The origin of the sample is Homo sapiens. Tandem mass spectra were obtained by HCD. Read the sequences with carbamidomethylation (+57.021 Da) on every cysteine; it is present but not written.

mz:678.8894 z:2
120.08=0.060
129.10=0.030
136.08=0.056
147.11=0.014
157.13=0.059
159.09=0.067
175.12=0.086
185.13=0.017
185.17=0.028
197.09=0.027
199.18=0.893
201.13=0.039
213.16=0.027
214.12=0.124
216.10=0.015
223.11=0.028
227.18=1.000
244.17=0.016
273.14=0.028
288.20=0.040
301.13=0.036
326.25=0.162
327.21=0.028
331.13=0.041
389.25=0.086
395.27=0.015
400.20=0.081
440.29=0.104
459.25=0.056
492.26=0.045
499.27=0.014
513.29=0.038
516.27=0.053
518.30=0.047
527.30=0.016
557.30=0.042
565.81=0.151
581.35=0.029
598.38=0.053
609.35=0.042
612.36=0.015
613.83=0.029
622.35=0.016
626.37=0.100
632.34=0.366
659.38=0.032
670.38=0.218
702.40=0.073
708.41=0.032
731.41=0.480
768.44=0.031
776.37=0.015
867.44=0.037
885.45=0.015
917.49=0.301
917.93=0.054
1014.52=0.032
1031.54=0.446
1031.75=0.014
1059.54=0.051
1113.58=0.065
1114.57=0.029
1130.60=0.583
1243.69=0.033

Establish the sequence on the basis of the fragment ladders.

A neutral mass of 1355.764 Da follows from the precursor at m/z 678.8894 with charge 2+.

y ladder, starting at 19.018 for water plus a proton, read from the C-terminus:
y1 175.12: +156.10 = R
y2 288.20: +113.08 = L/I
y3 389.25: +101.05 = T
y4 518.30: +129.05 = E
y5 632.34: +114.04 = N
y6 731.41: +99.07 = V
y7 917.49: +186.08 = W
y8 1031.54: +114.05 = N
y9 1130.60: +99.06 = V
y10 1243.69: +113.09 = L/I
From the last y ion to the whole peptide (MH+): 113.08 = L/I

The b series is read from the N-terminus and starts from a proton (1.007):
b2 227.18: +226.17 = tentatively L/I + L/I
b3 326.25: +99.07 = V
b4 440.29: +114.04 = N
b5 626.37: +186.08 = W

Result: IIVNWVNETLR, 1355.756 Da (calculated). Note that the steps do not separate L from I.

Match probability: 0.99
Explained peaks: 175.12 (y1), 288.20 (y2), 389.25 (y3), 518.30 (y4), 632.34 (y5), 731.41 (y6), 917.49 (y7), 459.25 (y7^2+), 1031.54 (y8), 516.27 (y8^2+), 1130.60 (y9), 565.81 (y9^2+), 1243.69 (y10), 622.35 (y10^2+), 227.18 (b2), 326.25 (b3), 440.29 (b4), 626.37 (b5), 1014.52 (y8-17), 1113.58 (y9-17), 557.30 (y9-17^2+), 613.83 (y10-17^2+), 609.35 (b5-17), 708.41 (b6-17), 199.18 (a2), 598.38 (a5), 670.38 (precursor-17^2+), 185.17 (internal IV-28), 213.16 (internal IV), 214.12 (internal VN), 273.14 (internal NW-28), 301.13 (internal NW), 327.21 (internal IVN), 400.20 (internal VNW), 499.27 (internal VNWV), 513.29 (internal IVNW), 159.09 (Imm-W)